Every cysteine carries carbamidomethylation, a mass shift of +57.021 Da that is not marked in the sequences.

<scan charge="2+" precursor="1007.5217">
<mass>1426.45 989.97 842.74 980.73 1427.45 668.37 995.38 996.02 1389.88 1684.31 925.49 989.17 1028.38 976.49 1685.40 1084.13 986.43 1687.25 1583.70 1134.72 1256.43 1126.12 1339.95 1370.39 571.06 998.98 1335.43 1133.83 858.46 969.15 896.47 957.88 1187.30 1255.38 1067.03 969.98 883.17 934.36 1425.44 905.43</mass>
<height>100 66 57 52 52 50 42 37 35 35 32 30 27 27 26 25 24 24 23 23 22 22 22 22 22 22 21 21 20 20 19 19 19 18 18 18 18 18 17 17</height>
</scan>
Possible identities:
* FGQVGVGNNLDQNSPQLVK	0.90
PTMs: none; Elemental formula: C87H140N26O29; Intensity explained: 24%; Bond coverage: 4 of 18; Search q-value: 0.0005; Taxon: Ceratopteris richardii; Order not fixed by the main ion series: F1-G2, Q3-V6, G7-N8, N9-L10, D11-K19
Fragment matches: 571.06 is b6-NH3 or y10++; 896.47 is y17-H2O++ or y8-NH3; 905.43 is y17++; 986.43 is b10; 1028.38 is y9; 1255.38 is y11; 1426.45 is y13; 1427.45 is y13 isotope

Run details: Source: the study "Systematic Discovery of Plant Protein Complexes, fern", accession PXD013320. organism=Ceratopteris richardii. Digestion protease: trypsin. The mass spectrometer was Orbitrap Fusion. Expect fragment mass errors of up to 0.5 m/z.